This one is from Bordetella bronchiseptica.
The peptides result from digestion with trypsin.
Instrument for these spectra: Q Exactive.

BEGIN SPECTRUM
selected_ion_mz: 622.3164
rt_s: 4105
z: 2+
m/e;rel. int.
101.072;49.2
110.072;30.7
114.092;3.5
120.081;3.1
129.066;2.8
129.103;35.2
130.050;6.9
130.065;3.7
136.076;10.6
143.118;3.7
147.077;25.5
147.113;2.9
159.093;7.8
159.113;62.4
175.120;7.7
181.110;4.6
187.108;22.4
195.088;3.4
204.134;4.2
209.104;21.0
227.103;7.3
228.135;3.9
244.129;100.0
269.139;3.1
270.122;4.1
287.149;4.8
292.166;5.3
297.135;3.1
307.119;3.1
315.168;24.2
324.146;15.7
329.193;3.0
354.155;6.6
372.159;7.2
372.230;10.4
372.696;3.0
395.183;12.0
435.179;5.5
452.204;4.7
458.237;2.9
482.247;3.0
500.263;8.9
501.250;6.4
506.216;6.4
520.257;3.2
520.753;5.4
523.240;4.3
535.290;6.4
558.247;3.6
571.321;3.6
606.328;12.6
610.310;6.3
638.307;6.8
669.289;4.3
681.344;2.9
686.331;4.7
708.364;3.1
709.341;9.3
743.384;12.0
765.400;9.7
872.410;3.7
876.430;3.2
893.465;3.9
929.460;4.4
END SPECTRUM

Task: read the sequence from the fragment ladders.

The 2+ precursor at m/z 622.3164 corresponds to a neutral mass of 1242.618 Da.

y ladder, read from the C-terminal end, beginning with water plus a proton (19.018):
y1 147.077: +128.059 = Q
y2 244.129: +97.052 = P
y3 372.230: +128.101 = K
y4 535.290: +163.060 = Y
y5 606.328: +71.038 = A
y6 743.384: +137.056 = H
y7 929.460: +186.076 = W
Spacing between the final y ion and MH+: 314.17 = a gap (could be K + W, in either order)

The b-ion series, read from the N-terminus, with a start of 1.007 (one proton):
b2 187.108: +186.101 = a gap (could be S + V, in either order)
b3 315.168: +128.060 = Q
b4 501.250: +186.082 = W
b5 638.307: +137.057 = H
b6 709.341: +71.034 = A
b7 872.410: +163.069 = Y
From the end of the b ladder to the whole peptide (MH+, less water): 353.20 = a gap, not read here

These singly charged ions give only part of the sequence: (186.101 Da)QWHAYKPQ.

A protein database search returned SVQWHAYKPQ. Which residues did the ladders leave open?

186.101 = SV (calculated 186.100)
Calculated mass 1242.615 Da; observed 1242.618 Da.

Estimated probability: 99%
Interpreted peaks:
  244.13 y2
  159.11 a2
  101.07 Q immonium
  110.07 H immonium
  147.08 y1
  315.17 b3
  187.11 b2
  209.10 int(HA)
  324.15 int(WH)
  606.33 y5
  395.18 int(WHA)
  743.38 y6
  136.08 Y immonium
  372.23 y3
  709.34 b6
  500.26 int(HAYK)
  159.09 W immonium
  227.10 y2-NH3
  130.05 y1-NH3
  638.31 b5
  501.25 b4
  535.29 y4
  610.31 a5
  520.75 y8-NH3++
  292.17 int(YK)
  452.20 int(QWH)
  181.11 int(HA-CO)
  929.46 y7
  523.24 int(QWHA)
  228.14 int(VQ)
  872.41 b7
  558.25 int(WHAY)
  129.07 y1-H2O